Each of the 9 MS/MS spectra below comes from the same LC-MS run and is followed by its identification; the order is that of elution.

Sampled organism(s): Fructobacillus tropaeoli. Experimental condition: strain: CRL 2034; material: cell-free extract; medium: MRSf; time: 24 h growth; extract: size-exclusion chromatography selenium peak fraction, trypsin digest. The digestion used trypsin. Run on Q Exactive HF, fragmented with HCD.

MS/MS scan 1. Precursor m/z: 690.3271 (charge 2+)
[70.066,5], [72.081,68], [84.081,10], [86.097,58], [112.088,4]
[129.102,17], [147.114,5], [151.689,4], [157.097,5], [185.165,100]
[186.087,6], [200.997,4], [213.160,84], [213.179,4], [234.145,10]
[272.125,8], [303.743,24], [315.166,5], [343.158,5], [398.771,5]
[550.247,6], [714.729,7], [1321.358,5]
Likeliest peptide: VIVGDAGAM[Oxidation]GGSDSK
Certainty: good, 90%
Lower-ranked matches: none found
Calculated monoisotopic mass: 1378.6398 Da | Intensity explained: 83% | Residues the ladder does not order: V1-I2, V3-M9, G10-D13
Annotation: a(2) (185.165) | b(2) (213.160) | Imm-V (72.081) | Imm-L/I (86.097) | y(1)-18 (129.102) | Imm-K-17 (84.081) | y(2) (234.145) | int. VGD (272.125) | y(6) (550.247) | int. VG (157.097) | y(1) (147.114)

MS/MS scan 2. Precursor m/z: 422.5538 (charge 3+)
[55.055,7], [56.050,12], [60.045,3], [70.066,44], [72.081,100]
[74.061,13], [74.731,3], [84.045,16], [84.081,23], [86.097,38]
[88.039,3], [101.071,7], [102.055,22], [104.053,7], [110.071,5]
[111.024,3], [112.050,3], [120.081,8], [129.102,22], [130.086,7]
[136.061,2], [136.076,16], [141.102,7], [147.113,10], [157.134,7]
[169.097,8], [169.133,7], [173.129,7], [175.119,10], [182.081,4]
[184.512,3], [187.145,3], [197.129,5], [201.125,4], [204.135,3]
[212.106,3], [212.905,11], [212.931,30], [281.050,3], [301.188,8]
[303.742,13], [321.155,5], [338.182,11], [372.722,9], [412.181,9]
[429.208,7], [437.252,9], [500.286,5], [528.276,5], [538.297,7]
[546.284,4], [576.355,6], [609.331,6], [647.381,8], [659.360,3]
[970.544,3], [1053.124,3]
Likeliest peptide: KGDQVEATVYR
Certainty: firm, 99%
Lower-ranked matches: none found
Calculated monoisotopic mass: 1264.6412 Da | Intensity explained: 45% | Residues the ladder does not order: K1-Q4
Annotation: Imm-V (72.081) | Imm-K-17 (84.081) | Imm-E (102.055) | Imm-Y (136.076) | Imm-E-18 (84.045) | Imm-T (74.061) | y(2) (338.182) | y(1) (175.119) | y(3) (437.252) | b(4)-17 (412.181) | b(2)-17 (169.097) | b(4) (429.208) | y(4) (538.297) | Imm-Q (101.071) | y(5) (609.331) | y(2)-17 (321.155) | b(5) (528.276) | Imm-D (88.039)

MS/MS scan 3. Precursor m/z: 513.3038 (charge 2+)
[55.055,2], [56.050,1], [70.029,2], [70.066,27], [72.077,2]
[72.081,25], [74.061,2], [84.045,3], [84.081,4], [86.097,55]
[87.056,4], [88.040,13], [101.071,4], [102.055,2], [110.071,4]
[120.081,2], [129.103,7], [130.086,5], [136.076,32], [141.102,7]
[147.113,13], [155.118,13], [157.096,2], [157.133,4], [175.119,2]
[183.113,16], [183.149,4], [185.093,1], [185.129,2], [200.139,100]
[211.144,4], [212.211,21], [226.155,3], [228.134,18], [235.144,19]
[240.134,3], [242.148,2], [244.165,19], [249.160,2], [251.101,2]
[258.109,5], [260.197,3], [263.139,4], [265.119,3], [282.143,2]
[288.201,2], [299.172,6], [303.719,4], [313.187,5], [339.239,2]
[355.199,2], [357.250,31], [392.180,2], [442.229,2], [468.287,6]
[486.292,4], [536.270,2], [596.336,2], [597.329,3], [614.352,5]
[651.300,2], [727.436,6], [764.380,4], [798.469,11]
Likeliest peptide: NIAIQEPIK
Certainty: firm, 99%
Lower-ranked matches: none found
Calculated monoisotopic mass: 1024.5917 Da | Intensity explained: 60% | Residues the ladder does not order: N1-I2
Annotation: a(2) (200.139) | Imm-L/I (86.097) | y(3) (357.250) | Imm-P (70.066) | b(2) (228.134) | y(1) (147.113) | y(7) (798.469) | y(1)-18 (129.103) | y(6) (727.436) | b(3) (299.172) | y(1)-17 (130.086) | int. QE (258.109) | int. AIQ (313.187) | y(5) (614.352) | Imm-Q (101.071) | y(4) (486.292) | a(1) (87.056) | int. PI (211.144) | int. IA-28 (157.133) | Imm-K-17 (84.081) | int. PI-28 (183.149) | Imm-E-18 (84.045) | y(5)-17 (597.329) | y(2) (260.197) | int. IA (185.129) | Imm-E (102.055) | b(3)-17 (282.143) | y(5)-18 (596.336) | int. IQ (242.148) | int. AIQE (442.229) | y(3)-18 (339.239)

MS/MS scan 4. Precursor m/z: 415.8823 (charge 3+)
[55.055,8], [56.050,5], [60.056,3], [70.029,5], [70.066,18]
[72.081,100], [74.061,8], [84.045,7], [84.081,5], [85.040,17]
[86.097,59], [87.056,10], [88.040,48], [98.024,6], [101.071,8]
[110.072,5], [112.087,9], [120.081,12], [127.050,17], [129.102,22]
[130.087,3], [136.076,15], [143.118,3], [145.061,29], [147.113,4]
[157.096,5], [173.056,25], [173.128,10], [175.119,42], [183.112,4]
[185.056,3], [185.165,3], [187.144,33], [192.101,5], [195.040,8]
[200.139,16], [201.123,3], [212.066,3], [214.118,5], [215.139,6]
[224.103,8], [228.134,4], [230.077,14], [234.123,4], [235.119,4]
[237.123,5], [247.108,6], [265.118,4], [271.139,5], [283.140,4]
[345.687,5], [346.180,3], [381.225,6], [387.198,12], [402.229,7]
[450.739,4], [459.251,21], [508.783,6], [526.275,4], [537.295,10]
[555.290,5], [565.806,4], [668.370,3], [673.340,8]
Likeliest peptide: DGGVNIFRPDR
Certainty: firm, 99%
Lower-ranked matches: none found
Calculated monoisotopic mass: 1244.6262 Da | Intensity explained: 67% | Residues the ladder does not order: F7-R8, P9-D10
Annotation: Imm-V (72.081) | Imm-L/I (86.097) | a(1) (88.040) | y(1) (175.119) | a(2) (145.061) | b(2) (173.056) | int. GV-28 (129.102) | y(7)(2+) (459.251) | Imm-P (70.066) | int. NI-28 (200.139) | b(3) (230.077) | y(3) (387.198) | Imm-F (120.081) | y(9)(2+) (537.295) | Imm-N (87.056) | Imm-R-17 (112.087) | y(5)-17 (673.340) | y(6)(2+) (402.229) | y(8)(2+) (508.783) | int. VN (214.118) | int. GVN (271.139) | y(5)(2+) (345.687) | int. GV (157.096) | int. NI (228.134) | y(10)(2+) (565.806) | y(7)-17(2+) (450.739) | y(4)-17 (526.275) | b(3)-18 (212.066)

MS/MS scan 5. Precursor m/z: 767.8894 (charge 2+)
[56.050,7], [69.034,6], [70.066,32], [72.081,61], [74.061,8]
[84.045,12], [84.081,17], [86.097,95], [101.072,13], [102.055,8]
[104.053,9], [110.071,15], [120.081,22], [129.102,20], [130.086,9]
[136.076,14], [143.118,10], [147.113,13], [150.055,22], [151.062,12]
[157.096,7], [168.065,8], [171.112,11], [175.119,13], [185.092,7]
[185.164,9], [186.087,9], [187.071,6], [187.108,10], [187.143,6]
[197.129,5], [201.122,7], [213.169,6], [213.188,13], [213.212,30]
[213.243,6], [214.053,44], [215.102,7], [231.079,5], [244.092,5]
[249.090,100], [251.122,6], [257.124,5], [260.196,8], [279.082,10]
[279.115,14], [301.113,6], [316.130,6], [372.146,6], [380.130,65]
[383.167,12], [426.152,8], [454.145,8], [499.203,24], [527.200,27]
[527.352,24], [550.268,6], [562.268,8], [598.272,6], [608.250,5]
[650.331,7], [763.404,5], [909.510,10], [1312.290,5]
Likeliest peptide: TM[Oxidation]MFVPGNNPGLIK
Certainty: firm, 99%
Lower-ranked matches: none found
Calculated monoisotopic mass: 1533.7684 Da | Intensity explained: 65% | Residues the ladder does not order: T1-M2, P6-N9, P10-L12
Annotation: b(2) (249.090) | Imm-L/I (86.097) | b(3) (380.130) | Imm-V (72.081) | Imm-P (70.066) | b(4) (527.200) | y(5) (527.352) | a(4) (499.203) | Imm-F (120.081) | y(1)-18 (129.102) | Imm-K-17 (84.081) | int. MF (279.115) | y(1) (147.113) | int. PGNN (383.167) | int. GL (171.112) | int. M[Oxidation]M (279.082) | y(9) (909.510) | int. GL-28 (143.118) | Imm-M (104.053) | y(1)-17 (130.086) | a(1) (74.061) | int. M[Oxidation]MF (426.152) | y(2) (260.196) | b(5)-64 (562.268) | b(2)-64 (185.092) | b(3)-64 (316.130) | int. MF-28 (251.122) | b(2)-18 (231.079) | b(5)-18 (608.250) | int. VP (197.129)

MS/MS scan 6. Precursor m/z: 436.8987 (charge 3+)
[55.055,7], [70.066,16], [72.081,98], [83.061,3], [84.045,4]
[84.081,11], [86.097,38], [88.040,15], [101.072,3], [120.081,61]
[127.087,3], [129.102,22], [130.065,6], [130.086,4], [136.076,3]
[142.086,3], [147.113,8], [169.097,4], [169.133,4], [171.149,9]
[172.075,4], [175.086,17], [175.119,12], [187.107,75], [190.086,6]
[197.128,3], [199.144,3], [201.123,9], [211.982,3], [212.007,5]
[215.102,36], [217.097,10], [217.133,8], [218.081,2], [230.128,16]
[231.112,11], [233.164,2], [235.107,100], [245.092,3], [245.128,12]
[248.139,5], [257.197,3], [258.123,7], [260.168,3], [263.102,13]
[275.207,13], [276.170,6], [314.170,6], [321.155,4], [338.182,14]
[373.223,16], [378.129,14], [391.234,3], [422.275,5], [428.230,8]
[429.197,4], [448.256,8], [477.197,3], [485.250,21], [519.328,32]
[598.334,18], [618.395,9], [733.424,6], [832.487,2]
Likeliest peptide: DFDVVDVPFKK
Certainty: firm, 99%
Lower-ranked matches: none found
Calculated monoisotopic mass: 1307.6762 Da | Intensity explained: 70% | Residues the ladder does not order: D1-F2
Annotation: a(2) (235.107) | Imm-V (72.081) | int. DV-28 (187.107) | Imm-F (120.081) | int. DV (215.102) | y(4) (519.328) | y(1)-18 (129.102) | Imm-P (70.066) | int. PFK (373.223) | a(1) (88.040) | b(3) (378.129) | b(2) (263.102) | y(2) (275.207) | int. PF (245.128) | Imm-K-17 (84.081) | int. VV-28 (171.149) | y(5) (618.395) | y(1) (147.113) | int. PF-28 (217.133) | y(6) (733.424) | int. FK (276.170) | int. DVV (314.170) | y(3) (422.275) | int. DVVD (429.197) | int. VP-28 (169.133) | y(1)-17 (130.086) | int. VV (199.144) | b(2)-18 (245.092) | y(4)(2+) (260.168) | int. VP (197.128) | y(2)-18 (257.197) | b(4) (477.197) | y(7) (832.487)

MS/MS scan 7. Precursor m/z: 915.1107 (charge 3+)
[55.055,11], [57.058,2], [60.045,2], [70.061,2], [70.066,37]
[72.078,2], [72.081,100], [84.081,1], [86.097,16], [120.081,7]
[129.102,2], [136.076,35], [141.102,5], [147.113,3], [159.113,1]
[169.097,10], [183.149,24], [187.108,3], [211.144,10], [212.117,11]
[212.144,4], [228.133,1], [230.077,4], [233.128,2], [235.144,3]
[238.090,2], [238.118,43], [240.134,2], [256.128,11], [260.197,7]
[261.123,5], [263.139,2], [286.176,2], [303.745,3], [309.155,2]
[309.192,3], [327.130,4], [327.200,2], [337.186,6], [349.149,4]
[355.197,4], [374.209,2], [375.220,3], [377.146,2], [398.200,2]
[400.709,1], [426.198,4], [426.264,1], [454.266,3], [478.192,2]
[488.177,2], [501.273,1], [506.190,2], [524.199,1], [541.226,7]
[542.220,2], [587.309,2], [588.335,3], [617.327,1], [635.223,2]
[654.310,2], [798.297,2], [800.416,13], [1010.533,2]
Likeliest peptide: DGGFEEYFTAPASVVYPIPDNVDLK
Certainty: firm, 99%
Lower-ranked matches: none found
Calculated monoisotopic mass: 2742.3065 Da | Intensity explained: 88% | Residues the ladder does not order: D1-G3, F8-V15, P17-I18, P19-D20, N21-V22
Annotation: Imm-V (72.081) | int. PAS-18 (238.118) | Imm-P (70.066) | Imm-Y (136.076) | int. PI-28 (183.149) | Imm-L/I (86.097) | y(7) (800.416) | int. PAS (256.128) | int. PI (211.144) | int. AP (169.097) | y(2) (260.197) | int. EYFT (541.226) | Imm-F (120.081) | int. AP-28 (141.102) | int. YP (261.123) | int. PDNV (426.198) | a(4) (349.149) | int. PASV (355.197) | b(3) (230.077) | int. PDN (327.130) | y(1) (147.113) | y(5) (588.335) | int. PASVV (454.266) | y(3) (375.220) | int. VY-28 (235.144) | int. SV (187.108) | int. YP-28 (233.128) | Imm-S (60.045) | y(1)-18 (129.102) | b(4) (377.146) | b(6) (635.223) | int. PDNVDL (654.310) | int. YPI (374.209) | b(5) (506.190) | int. VY (263.139) | int. SVV (286.176) | b(7) (798.297) | y(10)(2+) (587.309) | a(5) (478.192) | int. APA (240.134) | y(9) (1010.533) | b(5)-18 (488.177) | int. SV-28 (159.113) | y(7)(2+) (400.709) | int. PASVVY (617.327) | Imm-K-17 (84.081)

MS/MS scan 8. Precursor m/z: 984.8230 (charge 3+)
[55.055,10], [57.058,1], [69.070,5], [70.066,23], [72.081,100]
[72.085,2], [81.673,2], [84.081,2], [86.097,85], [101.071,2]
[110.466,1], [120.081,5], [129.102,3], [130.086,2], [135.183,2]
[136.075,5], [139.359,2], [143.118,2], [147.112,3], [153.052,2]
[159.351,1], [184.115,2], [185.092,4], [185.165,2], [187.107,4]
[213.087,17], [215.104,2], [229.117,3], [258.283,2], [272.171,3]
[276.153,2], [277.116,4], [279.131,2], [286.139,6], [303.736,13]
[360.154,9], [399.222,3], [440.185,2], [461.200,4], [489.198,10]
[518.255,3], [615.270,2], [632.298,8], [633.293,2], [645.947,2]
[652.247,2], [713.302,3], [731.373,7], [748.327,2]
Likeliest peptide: YPETEQLGIDVVIPDFEYLVNNQEK
Certainty: good, 90%
Lower-ranked matches: none found
Calculated monoisotopic mass: 2951.4440 Da | Intensity explained: 83% | Residues the ladder does not order: Y1-Q6, L7-L19, N22-Q23
Annotation: Imm-V (72.081) | Imm-L/I (86.097) | Imm-P (70.066) | int. PD (213.087) | int. PDFE (489.198) | int. PDF (360.154) | y(5) (632.298) | y(6) (731.373) | int. GID (286.139) | Imm-Y (136.075) | Imm-F (120.081) | int. DV-28 (187.107) | int. FE (277.116) | int. PD-28 (185.092) | int. LGID (399.222) | y(4) (518.255) | y(1) (147.112) | y(1)-18 (129.102) | int. ID (229.117) | b(6) (748.327) | y(1)-17 (130.086) | Imm-K-17 (84.081) | int. DV (215.104) | Imm-Q (101.071) | y(5)-17 (615.270) | y(2) (276.153)

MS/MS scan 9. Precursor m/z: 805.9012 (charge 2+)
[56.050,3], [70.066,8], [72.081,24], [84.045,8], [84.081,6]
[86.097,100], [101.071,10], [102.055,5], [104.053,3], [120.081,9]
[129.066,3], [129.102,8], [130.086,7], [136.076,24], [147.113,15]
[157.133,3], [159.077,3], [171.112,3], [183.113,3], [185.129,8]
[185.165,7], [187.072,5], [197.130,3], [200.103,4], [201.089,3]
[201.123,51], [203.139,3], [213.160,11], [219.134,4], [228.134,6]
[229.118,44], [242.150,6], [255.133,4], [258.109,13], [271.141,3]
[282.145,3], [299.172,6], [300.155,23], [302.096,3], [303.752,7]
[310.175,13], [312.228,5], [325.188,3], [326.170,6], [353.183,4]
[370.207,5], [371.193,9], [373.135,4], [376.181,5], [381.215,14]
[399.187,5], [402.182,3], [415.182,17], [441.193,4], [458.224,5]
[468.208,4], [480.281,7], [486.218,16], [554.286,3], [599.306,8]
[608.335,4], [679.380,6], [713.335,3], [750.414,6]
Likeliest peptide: DLADALMMAAQVAYK
Certainty: firm, 99%
Lower-ranked matches: none found
Calculated monoisotopic mass: 1609.7844 Da | Intensity explained: 80% | Residues the ladder does not order: D1-L2
Annotation: Imm-L/I (86.097) | a(2) (201.123) | b(2) (229.118) | Imm-Y (136.076) | Imm-V (72.081) | b(3) (300.155) | b(4) (415.182) | b(5) (486.218) | y(1) (147.113) | y(3) (381.215) | y(2) (310.175) | int. ADA (258.109) | Imm-Q (101.071) | int. LADA (371.193) | y(1)-18 (129.102) | int. LA (185.129) | b(6) (599.306) | Imm-Q-17 (84.045) | y(1)-17 (130.086) | y(4) (480.281) | Imm-K-17 (84.081) | int. QV (228.134) | y(6) (679.380) | int. AQV (299.172) | y(7) (750.414) | int. AD (187.072) | int. AAQV (370.207) | a(5) (458.224) | b(5)-18 (468.208) | y(5) (608.335) | int. AQ (200.103) | Imm-M (104.053) | int. MAAQ (402.182) | int. LA-28 (157.133) | int. AAQ (271.141) | b(3)-18 (282.145) | int. VA (171.112) | int. AD-28 (159.077)